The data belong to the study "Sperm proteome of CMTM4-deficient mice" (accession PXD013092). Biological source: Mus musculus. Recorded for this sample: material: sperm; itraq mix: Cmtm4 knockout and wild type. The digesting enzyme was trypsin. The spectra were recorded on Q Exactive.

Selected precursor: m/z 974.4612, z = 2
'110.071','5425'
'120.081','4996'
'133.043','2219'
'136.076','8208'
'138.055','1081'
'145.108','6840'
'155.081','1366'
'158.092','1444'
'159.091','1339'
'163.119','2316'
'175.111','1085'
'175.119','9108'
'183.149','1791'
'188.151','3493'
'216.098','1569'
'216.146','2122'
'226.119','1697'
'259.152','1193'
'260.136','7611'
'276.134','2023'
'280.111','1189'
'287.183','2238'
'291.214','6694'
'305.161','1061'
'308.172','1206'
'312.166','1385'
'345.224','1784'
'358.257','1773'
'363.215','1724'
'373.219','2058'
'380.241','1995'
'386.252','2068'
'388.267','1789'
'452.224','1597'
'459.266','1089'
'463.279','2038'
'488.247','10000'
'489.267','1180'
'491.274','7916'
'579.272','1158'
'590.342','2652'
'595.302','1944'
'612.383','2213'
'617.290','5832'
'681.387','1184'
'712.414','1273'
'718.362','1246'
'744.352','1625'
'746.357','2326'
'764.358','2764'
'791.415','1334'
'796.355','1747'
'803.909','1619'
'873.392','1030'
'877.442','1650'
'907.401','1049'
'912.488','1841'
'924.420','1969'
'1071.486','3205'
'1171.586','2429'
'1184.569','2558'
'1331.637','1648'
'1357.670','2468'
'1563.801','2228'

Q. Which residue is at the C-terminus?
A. Arginine, i.e. R.

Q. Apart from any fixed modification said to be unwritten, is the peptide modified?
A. Yes (an iTRAQ 4-plex tag on the N-terminus).

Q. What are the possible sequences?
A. (itraq4)-DIDEFLFQSQNYER - very high

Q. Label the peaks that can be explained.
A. immonium F = 120.081, immonium Y = 136.076, cleaved tag = 145.108, y1-NH3 = 158.092, y1 = 175.119, internal QS = 216.098, b1 = 260.136, internal FQ = 276.134, a2 = 345.224, b2 = 373.219, b3 = 488.247, b4 = 617.290, b5 = 764.358, y6 = 796.355, b6 = 877.442, y7 = 924.420, y8 = 1071.486, y9 = 1184.569, y10 = 1331.637